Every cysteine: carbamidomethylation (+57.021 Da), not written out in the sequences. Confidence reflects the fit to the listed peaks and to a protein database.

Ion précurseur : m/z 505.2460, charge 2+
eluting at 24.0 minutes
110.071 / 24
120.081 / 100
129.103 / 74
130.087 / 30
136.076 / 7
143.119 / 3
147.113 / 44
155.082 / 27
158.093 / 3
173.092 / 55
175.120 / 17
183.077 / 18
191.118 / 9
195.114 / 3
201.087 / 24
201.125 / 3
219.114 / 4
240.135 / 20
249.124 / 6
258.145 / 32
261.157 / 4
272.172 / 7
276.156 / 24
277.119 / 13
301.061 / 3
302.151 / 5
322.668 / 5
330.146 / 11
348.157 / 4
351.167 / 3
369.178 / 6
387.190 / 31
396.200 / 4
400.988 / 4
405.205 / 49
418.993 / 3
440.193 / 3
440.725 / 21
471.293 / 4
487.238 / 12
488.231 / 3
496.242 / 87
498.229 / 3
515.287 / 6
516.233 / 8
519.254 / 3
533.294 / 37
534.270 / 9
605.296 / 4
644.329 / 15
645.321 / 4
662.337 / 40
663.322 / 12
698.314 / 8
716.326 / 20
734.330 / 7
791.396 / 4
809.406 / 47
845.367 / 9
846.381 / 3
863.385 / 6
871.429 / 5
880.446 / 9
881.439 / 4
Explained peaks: imm. F = 120.081, y1-H2O = 129.103, y1-NH3 = 130.087, y1 = 147.113, a2 = 173.092, b2-H2O = 183.077, AF-CO internal = 191.118, b2 = 201.087, AF internal = 219.114, FE-CO internal = 249.124, y2-H2O = 258.145, y2 = 276.156, FE internal = 277.119, y5-H2O(2+) = 322.668, b3-H2O = 330.146, b3 = 348.157, y3-H2O = 387.190, y6-H2O(2+) = 396.200, y7(2+) = 440.725, precursor-H2O(2+) = 496.242, y4-H2O = 515.287, EKEE internal = 516.233, y4 = 533.294, b5 = 605.296, y5-H2O = 644.329, y5 = 662.337, b6-H2O = 716.326, b6 = 734.330, y6-H2O = 791.396, y6 = 809.406, b7-H2O = 845.367, b7 = 863.385, y7 = 880.446
Plausible peptides: {"EAFEKEEK": "firm"}
Mods: none | Theoretical neutral mass: 1008.4764 Da | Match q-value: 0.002 | Order not shown by the fragments: none

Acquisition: The material is from Bombyx mori. Sample details: material: whole animal; time: pupa, day 3 post-pupation; stage: pupa. The sample was digested using trypsin. Instrument: Orbitrap Exploris 480; fragmentation: HCD.